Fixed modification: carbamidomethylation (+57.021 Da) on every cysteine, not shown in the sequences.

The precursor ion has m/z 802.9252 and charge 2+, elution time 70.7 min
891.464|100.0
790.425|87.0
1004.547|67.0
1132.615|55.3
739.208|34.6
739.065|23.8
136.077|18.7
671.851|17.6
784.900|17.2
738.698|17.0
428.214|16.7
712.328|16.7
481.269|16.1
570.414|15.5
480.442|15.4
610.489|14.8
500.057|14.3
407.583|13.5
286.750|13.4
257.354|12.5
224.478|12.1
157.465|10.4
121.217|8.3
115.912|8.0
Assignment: TSNGLQITPFGQSVR, probability 90%
PTMs: none | Monoisotopic mass: 1603.8318 Da | Neutral mass: 1603.836 Da | Peptide ends: one end was not made by the enzyme | Stretches of unproven order: T1-L5, P9-R15
Marked peaks:
  891.464 y8
  790.425 y7
  1004.547 y9
  1132.615 y10

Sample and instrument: Sample conditions: organism: Schmidingerella; strain: SPMC 176; material: shells; medium: artificial seawater with f/2 medium, fed Heterocapsa triquetra and Isochrysis galbana; extract: proteinase K then trypsin digest. Digestion was done with trypsin. Fragmentation: HCD; instrument: Q Exactive.